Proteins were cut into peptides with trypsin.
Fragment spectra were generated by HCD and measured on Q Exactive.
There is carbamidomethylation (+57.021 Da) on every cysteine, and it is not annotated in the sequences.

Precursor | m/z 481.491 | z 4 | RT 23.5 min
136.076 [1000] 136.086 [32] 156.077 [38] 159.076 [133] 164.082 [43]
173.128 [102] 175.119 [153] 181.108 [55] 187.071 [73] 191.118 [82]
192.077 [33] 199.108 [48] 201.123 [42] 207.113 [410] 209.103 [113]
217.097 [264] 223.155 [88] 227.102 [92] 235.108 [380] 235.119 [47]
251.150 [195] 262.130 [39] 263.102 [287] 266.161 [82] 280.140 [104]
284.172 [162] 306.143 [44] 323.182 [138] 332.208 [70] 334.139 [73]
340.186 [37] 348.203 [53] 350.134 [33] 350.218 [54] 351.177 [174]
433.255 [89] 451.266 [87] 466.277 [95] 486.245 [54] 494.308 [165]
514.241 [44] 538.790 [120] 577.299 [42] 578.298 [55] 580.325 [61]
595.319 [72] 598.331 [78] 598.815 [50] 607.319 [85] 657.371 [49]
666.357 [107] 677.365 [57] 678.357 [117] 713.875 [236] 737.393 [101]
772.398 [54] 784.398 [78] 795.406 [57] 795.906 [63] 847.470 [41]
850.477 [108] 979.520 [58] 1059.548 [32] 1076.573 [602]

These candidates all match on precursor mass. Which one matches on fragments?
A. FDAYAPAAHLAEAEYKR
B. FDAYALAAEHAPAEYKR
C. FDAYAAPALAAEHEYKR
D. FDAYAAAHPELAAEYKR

D, i.e. FDAYAAAHPELAAEYKR. Ion matches (b and y): 11 for A, 10 for B, 9 for C and 15 for D.

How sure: almost certain
Assigned peaks: [(175.119, "y1"), (466.277, "y3"), (595.319, "y4"), (666.357, "y5"), (737.393, "y6"), (850.477, "y7"), (979.520, "y8"), (1076.573, "y9"), (538.790, "y9^2+"), (607.319, "y10^2+"), (678.357, "y12^2+"), (713.875, "y13^2+"), (795.406, "y14^2+"), (263.102, "b2"), (334.139, "b3"), (578.298, "y4-NH3"), (1059.548, "y9-NH3"), (235.108, "a2"), (306.143, "a3"), (159.076, "int. DA-CO"), (181.108, "int. AH-CO"), (187.071, "int. DA"), (199.108, "int. PE-CO"), (209.103, "int. AH"), (227.102, "int. PE"), (235.119, "int. HP"), (280.140, "int. AAH"), (340.186, "int. PEL"), (350.134, "int. DAY"), (351.177, "int. AAAH"), (136.076, "imm Y"), (795.906, "y14^2+ M+1")]
Likely co-fragmented peptide: HLVTFADYPIHK (3+), giving b2 251.150, y2 284.172, b3 350.218, b4 451.266, y4 494.308, b5 598.331, y5 657.371, y6 772.398, b7 784.398